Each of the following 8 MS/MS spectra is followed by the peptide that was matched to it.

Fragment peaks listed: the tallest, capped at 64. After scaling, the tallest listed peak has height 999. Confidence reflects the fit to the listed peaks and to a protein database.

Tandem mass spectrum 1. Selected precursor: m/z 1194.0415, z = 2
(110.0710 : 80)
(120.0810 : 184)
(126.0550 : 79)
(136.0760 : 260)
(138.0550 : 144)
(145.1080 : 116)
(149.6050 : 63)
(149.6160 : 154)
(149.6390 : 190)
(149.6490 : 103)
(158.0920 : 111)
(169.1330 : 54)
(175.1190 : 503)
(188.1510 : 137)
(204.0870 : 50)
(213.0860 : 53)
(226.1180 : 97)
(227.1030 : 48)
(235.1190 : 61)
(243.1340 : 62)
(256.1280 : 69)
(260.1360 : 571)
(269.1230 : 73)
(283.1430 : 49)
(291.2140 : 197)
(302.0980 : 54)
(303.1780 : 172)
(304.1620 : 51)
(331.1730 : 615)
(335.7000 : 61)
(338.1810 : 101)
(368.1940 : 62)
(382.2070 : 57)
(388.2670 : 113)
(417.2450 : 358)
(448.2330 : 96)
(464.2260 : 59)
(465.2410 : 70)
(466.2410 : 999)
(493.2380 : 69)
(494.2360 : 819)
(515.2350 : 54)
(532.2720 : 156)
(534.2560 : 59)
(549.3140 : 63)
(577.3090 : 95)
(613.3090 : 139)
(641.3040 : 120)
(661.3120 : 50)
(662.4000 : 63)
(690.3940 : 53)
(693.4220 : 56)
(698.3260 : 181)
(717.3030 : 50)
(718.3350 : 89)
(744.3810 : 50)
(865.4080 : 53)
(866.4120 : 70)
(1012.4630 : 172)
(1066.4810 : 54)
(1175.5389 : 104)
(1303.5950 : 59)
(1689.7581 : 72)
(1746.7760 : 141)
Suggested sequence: [+144.1021]-DAYFGPASMQYFFGEDLER
Match probability: 0.99
Mods: an iTRAQ 4-plex tag on the N-terminus
Organism: Mus musculus
Peak identities: y1 = 175.1190 | y2 = 304.1620 | y3 = 417.2450 | y4 = 532.2720 | y5 = 661.3120 | y6 = 718.3350 | y7 = 865.4080 | y8 = 1012.4630 | y9 = 1175.5389 | y10 = 1303.5950 | y14 = 1689.7581 | y15 = 1746.7760 | b1 = 260.1360 | b2 = 331.1730 | b3 = 494.2360 | b4 = 641.3040 | b5 = 698.3260 | b7 = 866.4120 | y1-NH3 = 158.0920 | b9-H2O = 1066.4810 | a2 = 303.1780 | a3 = 466.2410 | a4 = 613.3090 | internal GPA = 226.1180 | internal LE = 243.1340 | internal PAS = 256.1280 | internal GED = 302.0980 | imm. F = 120.0810 | imm. Y = 136.0760 | intact tag = 145.1080

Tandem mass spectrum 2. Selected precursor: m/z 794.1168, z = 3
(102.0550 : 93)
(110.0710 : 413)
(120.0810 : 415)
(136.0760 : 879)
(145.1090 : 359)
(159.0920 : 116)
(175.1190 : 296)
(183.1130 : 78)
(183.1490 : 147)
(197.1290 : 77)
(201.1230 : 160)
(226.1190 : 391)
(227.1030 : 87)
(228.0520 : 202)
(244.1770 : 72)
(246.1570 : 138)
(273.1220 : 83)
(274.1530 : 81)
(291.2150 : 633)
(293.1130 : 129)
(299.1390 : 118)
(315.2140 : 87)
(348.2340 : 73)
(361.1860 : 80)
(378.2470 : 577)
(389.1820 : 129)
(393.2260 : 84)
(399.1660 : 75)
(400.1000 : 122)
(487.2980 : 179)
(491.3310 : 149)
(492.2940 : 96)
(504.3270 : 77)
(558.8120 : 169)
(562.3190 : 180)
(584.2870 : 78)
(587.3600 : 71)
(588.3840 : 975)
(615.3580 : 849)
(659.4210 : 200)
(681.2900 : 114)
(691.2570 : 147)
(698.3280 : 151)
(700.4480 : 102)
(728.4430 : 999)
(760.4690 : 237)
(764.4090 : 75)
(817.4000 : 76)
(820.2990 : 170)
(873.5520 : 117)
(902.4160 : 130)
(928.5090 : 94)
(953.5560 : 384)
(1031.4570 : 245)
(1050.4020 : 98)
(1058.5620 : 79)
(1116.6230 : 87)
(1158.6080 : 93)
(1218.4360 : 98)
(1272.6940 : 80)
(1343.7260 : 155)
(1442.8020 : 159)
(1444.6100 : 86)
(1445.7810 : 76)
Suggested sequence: [+144.1021]-TLGAQLPQYYEVLTAPISK[+144.1021]
Match probability: 0.99
Mods: an iTRAQ 4-plex tag on the N-terminus and an iTRAQ 4-plex tag on K19
Organism: Mus musculus
Peak identities: y1 = 291.2150 | y2 = 378.2470 | y3 = 491.3310 | y4 = 588.3840 | y5 = 659.4210 | y6 = 760.4690 | y7 = 873.5520 | b1 = 246.1570 | b4 = 487.2980 | b5 = 615.3580 | b6 = 728.4430 | b8 = 953.5560 | b9 = 1116.6230 | a5 = 587.3600 | a6 = 700.4480 | internal IS-H2O = 183.1130 | internal IS = 201.1230 | internal PQ = 226.1190 | internal YE = 293.1130 | internal PQY = 389.1820 | internal PQYYE = 681.2900 | imm. E = 102.0550 | imm. Y = 136.0760 | intact tag = 145.1090

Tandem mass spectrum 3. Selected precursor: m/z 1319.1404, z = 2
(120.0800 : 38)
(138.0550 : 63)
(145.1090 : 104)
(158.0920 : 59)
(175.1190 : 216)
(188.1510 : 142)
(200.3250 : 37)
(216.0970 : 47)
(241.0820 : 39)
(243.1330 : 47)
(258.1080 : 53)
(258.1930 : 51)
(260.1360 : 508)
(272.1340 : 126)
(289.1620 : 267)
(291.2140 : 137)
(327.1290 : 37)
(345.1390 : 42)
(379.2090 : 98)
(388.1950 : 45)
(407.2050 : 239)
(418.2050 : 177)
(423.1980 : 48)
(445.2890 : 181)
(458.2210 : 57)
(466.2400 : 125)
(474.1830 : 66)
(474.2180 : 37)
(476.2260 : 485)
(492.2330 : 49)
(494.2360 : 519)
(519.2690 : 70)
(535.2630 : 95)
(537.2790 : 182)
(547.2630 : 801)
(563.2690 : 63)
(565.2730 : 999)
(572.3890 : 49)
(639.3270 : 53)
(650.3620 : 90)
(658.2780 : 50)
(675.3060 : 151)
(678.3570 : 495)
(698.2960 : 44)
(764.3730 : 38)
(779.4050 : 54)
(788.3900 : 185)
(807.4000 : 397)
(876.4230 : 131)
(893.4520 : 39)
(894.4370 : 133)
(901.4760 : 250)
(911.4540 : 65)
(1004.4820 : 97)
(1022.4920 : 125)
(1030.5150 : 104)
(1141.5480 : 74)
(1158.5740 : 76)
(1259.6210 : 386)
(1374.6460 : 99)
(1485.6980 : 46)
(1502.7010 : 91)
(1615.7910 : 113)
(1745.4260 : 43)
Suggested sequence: [+144.1021]-DFSALESQLQDTQELLQEENR
Match probability: 0.99
Mods: an iTRAQ 4-plex tag on the N-terminus
Organism: Mus musculus
Peak identities: y1 = 175.1190 | y2 = 289.1620 | y3 = 418.2050 | y5 = 675.3060 | y6 = 788.3900 | y7 = 901.4760 | y8 = 1030.5150 | y9 = 1158.5740 | y10 = 1259.6210 | y11 = 1374.6460 | y12 = 1502.7010 | y13 = 1615.7910 | b1 = 260.1360 | b2 = 407.2050 | b3 = 494.2360 | b4 = 565.2730 | b5 = 678.3570 | b6 = 807.4000 | b7 = 894.4370 | b8 = 1022.4920 | y1-NH3 = 158.0920 | y2-NH3 = 272.1340 | y5-NH3 = 658.2780 | y9-NH3 = 1141.5480 | b3-H2O = 476.2260 | b4-H2O = 547.2630 | b7-H2O = 876.4230 | b8-H2O = 1004.4820 | a2 = 379.2090 | a3 = 466.2400 | a4 = 537.2790 | a5 = 650.3620 | a6 = 779.4050 | internal SQ = 216.0970 | internal LE = 243.1330 | internal QE = 258.1080 | internal ESQ-H2O = 327.1290 | internal ESQ = 345.1390 | internal LESQ = 458.2210 | internal DTQE = 474.1830 | imm. F = 120.0800 | intact tag = 145.1090

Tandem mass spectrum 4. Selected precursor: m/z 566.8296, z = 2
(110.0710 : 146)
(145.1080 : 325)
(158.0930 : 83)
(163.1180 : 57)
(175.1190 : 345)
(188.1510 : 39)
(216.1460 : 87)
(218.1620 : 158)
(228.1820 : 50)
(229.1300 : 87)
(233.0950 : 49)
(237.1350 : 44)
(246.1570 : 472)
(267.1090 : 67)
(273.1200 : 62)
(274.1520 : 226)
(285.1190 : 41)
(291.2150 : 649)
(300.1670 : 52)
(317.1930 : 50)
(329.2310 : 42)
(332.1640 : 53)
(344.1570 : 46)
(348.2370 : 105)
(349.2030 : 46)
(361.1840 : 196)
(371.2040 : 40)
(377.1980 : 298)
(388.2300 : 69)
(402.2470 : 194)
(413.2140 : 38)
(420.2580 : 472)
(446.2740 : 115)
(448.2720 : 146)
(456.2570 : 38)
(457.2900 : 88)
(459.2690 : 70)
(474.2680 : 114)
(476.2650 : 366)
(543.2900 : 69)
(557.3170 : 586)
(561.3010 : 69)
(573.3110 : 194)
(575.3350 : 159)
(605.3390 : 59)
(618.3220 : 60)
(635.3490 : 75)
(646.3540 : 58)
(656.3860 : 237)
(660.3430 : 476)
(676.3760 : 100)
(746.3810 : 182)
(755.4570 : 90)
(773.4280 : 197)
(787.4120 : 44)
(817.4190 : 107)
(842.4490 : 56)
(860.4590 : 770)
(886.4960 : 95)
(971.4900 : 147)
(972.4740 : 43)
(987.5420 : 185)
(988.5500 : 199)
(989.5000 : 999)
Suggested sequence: [+144.1021]-TMVVHEK[+144.1021] picked at isotope +1
Match probability: 0.90
Mods: an iTRAQ 4-plex tag on the N-terminus and an iTRAQ 4-plex tag on K7
Peak identities: y1 = 291.2150 | y2 = 420.2580 | y3 = 557.3170 | y4 = 656.3860 | y5 = 755.4570 | y6 = 886.4960 | b1 = 246.1570 | b2 = 377.1980 | b3 = 476.2650 | b4 = 575.3350 | y2-H2O = 402.2470 | a1 = 218.1620 | a2 = 349.2030 | a3 = 448.2720 | imm. H = 110.0710 | intact tag = 145.1080

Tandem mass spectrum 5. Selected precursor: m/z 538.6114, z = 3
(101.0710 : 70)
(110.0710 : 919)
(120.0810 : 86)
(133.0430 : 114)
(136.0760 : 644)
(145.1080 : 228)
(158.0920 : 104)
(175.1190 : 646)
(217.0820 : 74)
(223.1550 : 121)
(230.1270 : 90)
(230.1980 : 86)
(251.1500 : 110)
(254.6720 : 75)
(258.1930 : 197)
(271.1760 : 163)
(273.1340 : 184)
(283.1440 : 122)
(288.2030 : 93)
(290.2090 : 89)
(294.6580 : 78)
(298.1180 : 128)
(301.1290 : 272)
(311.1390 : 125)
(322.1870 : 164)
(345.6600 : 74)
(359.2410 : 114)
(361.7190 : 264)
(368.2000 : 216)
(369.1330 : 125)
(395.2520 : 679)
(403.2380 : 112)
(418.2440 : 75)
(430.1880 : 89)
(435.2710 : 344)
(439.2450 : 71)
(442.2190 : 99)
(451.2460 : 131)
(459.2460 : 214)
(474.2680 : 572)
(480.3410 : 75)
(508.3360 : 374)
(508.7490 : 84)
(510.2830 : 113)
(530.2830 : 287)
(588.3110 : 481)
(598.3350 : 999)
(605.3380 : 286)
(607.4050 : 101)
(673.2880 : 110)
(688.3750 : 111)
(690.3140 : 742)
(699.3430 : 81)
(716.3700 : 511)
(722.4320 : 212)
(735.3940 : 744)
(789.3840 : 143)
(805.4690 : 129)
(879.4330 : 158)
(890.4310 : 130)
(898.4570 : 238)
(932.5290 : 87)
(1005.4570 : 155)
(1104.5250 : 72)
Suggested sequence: [+144.1021]-LTDNQYHYFLR
Match probability: 0.99
Mods: an iTRAQ 4-plex tag on the N-terminus
Organism: Mus musculus
Peak identities: y1 = 175.1190 | y2 = 288.2030 | y3 = 435.2710 | y4 = 598.3350 | y5 = 735.3940 | y5²⁺ = 368.2000 | y6 = 898.4570 | b1 = 258.1930 | b2 = 359.2410 | b3 = 474.2680 | b4 = 588.3110 | b5 = 716.3700 | b6 = 879.4330 | b7²⁺ = 508.7490 | y1-NH3 = 158.0920 | y2-NH3 = 271.1760 | y3-NH3 = 418.2440 | b5-NH3 = 699.3430 | a1 = 230.1980 | a5 = 688.3750 | internal TD = 217.0820 | internal YH-CO = 273.1340 | internal YF-CO = 283.1440 | internal YH = 301.1290 | internal YF = 311.1390 | imm. Q = 101.0710 | imm. H = 110.0710 | imm. F = 120.0810 | imm. Y = 136.0760 | intact tag = 145.1080

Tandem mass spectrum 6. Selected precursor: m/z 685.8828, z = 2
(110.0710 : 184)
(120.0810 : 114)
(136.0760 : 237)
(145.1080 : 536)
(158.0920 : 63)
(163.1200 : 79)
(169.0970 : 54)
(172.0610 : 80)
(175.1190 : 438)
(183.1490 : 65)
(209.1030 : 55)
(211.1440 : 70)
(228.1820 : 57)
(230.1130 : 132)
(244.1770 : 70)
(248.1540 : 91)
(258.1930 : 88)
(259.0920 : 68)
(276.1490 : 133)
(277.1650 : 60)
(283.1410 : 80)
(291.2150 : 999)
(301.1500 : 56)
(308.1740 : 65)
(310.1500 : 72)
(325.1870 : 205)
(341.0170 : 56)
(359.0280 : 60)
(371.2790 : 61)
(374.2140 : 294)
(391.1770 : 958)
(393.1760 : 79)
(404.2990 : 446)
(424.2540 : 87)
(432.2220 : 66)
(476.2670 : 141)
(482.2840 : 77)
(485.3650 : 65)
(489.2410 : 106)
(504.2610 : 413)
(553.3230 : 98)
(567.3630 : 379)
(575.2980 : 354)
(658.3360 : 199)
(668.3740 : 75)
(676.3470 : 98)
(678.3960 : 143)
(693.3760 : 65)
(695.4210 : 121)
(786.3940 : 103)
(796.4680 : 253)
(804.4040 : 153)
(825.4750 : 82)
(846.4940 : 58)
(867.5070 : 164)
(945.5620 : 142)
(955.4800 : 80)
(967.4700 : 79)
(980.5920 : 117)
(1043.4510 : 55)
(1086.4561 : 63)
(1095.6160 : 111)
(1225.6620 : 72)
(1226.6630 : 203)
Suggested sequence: [+144.1021]-MDLATQYIK[+144.1021]
Match probability: 0.99
Mods: an iTRAQ 4-plex tag on the N-terminus and an iTRAQ 4-plex tag on K9
Organism: Mus musculus
Peak identities: y1 = 291.2150 | y2 = 404.2990 | y3 = 567.3630 | y4 = 695.4210 | y5 = 796.4680 | y6 = 867.5070 | y7 = 980.5920 | y8 = 1095.6160 | b1 = 276.1490 | b2 = 391.1770 | b3 = 504.2610 | b4 = 575.2980 | b5 = 676.3470 | b6 = 804.4040 | b7 = 967.4700 | y4-NH3 = 678.3960 | y7-NH3²⁺ = 482.2840 | b5-H2O = 658.3360 | b6-H2O = 786.3940 | a1 = 248.1540 | a3 = 476.2670 | internal TQ = 230.1130 | internal ATQ-H2O = 283.1410 | internal ATQ = 301.1500 | internal TQY = 393.1760 | imm. Y = 136.0760 | intact tag = 145.1080

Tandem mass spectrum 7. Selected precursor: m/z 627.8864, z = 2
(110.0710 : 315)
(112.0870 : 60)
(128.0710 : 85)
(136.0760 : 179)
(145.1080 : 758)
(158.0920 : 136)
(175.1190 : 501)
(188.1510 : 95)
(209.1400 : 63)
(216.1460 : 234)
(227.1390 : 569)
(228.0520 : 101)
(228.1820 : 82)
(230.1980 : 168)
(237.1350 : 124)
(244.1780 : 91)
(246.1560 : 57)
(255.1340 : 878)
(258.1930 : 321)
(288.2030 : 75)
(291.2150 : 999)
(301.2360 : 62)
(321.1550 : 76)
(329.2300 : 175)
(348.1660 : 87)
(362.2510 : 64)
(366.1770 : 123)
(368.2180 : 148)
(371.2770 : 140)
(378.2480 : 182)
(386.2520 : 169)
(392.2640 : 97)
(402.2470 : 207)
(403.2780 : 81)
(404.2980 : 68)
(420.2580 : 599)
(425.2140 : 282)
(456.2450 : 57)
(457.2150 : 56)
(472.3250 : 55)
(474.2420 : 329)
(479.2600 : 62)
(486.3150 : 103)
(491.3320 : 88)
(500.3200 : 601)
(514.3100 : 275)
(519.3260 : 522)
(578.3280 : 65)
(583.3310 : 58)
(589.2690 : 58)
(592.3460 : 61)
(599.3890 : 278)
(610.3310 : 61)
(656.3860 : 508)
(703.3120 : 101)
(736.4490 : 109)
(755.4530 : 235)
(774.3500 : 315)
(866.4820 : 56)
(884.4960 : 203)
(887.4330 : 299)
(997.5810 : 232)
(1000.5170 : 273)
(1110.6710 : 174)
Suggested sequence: [+144.1021]-IIEVHVEK[+144.1021]
Match probability: 0.99
Mods: an iTRAQ 4-plex tag on the N-terminus and an iTRAQ 4-plex tag on K8
Organism: Mus musculus
Peak identities: y1 = 291.2150 | y2 = 420.2580 | y3 = 519.3260 | y4 = 656.3860 | y5 = 755.4530 | y6 = 884.4960 | y7 = 997.5810 | b1 = 258.1930 | b2 = 371.2770 | b3 = 500.3200 | b4 = 599.3890 | b5 = 736.4490 | y2-H2O = 402.2470 | y6-H2O = 866.4820 | a1 = 230.1980 | a3 = 472.3250 | internal VH-CO = 209.1400 | internal VH = 237.1350 | internal EVH-H2O = 348.1660 | internal EVH = 366.1770 | internal IEVH = 479.2600 | imm. H = 110.0710 | intact tag = 145.1080

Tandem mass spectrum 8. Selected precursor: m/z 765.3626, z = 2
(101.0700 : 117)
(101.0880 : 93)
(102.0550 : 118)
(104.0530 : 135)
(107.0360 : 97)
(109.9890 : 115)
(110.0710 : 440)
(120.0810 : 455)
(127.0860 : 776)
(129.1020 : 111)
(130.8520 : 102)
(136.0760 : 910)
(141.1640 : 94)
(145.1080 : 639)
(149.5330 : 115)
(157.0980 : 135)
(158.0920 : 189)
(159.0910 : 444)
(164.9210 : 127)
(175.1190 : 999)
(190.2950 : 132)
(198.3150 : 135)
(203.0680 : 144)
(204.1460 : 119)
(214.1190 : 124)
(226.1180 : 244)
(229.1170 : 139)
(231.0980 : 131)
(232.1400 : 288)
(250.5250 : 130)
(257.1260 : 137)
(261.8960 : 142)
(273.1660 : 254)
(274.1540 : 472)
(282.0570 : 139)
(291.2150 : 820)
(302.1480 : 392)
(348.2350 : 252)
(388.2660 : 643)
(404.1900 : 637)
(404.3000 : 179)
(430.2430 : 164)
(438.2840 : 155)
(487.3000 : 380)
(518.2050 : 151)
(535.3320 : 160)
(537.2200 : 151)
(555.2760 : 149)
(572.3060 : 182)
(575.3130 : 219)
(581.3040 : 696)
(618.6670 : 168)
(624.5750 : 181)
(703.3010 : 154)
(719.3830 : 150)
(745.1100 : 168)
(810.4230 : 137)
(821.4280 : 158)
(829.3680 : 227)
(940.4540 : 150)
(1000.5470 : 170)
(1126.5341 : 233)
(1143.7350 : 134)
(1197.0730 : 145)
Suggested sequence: [+144.1021]-SGDWMIDYVSGR
Match probability: 0.90
Mods: an iTRAQ 4-plex tag on the N-terminus
Organism: Mus musculus
Peak identities: y1 = 175.1190 | y5 = 581.3040 | y8 = 940.4540 | y9 = 1126.5341 | b1 = 232.1400 | b3 = 404.1900 | y1-NH3 = 158.0920 | y3-NH3 = 302.1480 | b5-H2O = 703.3010 | a1 = 204.1460 | imm. M = 104.0530 | imm. Y = 136.0760 | imm. W = 159.0910 | intact tag = 145.1080

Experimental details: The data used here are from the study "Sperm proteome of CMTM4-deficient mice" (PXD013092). This sample is of Mus musculus origin. Digestion of the proteins employed trypsin. Spectra from Q Exactive.